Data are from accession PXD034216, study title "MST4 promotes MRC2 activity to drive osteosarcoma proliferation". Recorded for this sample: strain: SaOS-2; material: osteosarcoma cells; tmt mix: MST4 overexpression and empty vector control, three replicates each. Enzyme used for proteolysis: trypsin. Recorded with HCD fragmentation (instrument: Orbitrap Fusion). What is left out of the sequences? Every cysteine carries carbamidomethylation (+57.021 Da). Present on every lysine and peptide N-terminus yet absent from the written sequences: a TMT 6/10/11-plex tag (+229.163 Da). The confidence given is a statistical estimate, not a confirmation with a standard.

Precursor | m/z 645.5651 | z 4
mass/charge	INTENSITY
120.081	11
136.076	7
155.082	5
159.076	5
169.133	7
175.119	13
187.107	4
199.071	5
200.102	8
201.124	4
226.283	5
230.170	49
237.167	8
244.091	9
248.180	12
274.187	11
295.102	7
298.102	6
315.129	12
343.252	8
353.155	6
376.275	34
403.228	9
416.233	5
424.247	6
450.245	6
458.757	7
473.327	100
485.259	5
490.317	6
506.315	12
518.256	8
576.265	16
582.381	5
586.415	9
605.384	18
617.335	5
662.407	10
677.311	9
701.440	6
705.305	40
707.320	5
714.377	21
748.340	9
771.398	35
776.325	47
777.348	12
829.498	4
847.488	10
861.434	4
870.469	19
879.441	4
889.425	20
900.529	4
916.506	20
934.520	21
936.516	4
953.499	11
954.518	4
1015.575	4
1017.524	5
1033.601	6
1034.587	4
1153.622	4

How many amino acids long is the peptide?
The peptide is 22 residues long.

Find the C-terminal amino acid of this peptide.
Residue: arginine (R).

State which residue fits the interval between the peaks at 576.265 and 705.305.
Measured gap 129.040 versus residue mass 129.043: a match to glutamate (E).

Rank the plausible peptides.
EGCEAIVDTGTSLM[Oxidation]VGPVDEVR
Chance of being right: 99%

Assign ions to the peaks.
y1 175.12, tag ion 230.17, y2 274.19, y3 403.23, b2 416.23, y4 518.26, b3 576.27, a4 677.31, b4 705.31, y6 714.38, y7 771.40, a6 861.43, y8 870.47, b6 889.43, y9-CH4SO 953.50, y11-CH4SO 1153.62

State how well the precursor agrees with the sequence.
Calculated m/z 645.5687 implies an error of -5.6 ppm.

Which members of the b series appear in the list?
b2, b3, b4 and b6.